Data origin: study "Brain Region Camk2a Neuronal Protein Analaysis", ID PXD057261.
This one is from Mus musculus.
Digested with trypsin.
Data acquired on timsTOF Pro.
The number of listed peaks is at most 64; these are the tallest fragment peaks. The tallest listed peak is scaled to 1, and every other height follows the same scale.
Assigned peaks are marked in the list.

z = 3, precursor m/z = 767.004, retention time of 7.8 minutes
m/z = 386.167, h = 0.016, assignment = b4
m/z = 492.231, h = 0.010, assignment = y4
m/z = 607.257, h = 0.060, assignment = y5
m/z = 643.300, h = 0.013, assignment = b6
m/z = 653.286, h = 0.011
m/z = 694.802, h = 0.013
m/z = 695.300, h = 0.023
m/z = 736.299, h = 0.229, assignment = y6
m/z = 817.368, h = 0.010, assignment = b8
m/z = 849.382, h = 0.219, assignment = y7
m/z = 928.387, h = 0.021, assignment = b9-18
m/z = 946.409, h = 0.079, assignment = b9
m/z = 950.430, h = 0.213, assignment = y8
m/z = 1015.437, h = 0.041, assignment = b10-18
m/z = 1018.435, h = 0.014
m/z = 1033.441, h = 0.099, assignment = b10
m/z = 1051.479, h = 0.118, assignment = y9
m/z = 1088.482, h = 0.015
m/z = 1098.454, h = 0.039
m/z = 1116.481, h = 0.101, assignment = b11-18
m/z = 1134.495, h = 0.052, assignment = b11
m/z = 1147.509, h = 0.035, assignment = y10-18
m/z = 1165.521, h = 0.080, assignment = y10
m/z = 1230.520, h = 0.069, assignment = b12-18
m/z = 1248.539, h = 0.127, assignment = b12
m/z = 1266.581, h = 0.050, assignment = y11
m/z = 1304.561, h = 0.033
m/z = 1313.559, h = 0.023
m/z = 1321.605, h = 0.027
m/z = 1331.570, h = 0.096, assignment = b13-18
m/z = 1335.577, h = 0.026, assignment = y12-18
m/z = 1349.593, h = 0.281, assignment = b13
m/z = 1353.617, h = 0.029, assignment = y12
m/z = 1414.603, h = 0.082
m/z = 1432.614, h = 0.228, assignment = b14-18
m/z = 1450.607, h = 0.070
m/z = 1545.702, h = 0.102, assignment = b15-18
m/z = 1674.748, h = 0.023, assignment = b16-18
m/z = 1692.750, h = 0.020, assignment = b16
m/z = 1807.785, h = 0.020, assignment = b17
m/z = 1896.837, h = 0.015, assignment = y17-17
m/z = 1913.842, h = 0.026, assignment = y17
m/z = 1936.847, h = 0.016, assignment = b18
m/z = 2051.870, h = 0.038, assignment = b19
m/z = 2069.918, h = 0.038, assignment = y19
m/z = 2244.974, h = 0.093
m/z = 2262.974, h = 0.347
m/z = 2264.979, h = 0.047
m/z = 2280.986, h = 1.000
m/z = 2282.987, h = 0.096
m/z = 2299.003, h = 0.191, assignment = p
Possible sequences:
1) NDGVKESSESTNTTIEDEDTK | high, 98%
Mods: none
Molecular formula: C90H147N25O45
Monoisotopic mass: 2297.9983 Da
Cleavages seen: 15 of 20
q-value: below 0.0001
Protein: Calcium/calmodulin-dependent protein kinase type II subunit alpha (Camk2a, P11798)
Residues: 324-344
Order not shown by the fragments: N1-D2, G3-V4, K5-E6, T20-K21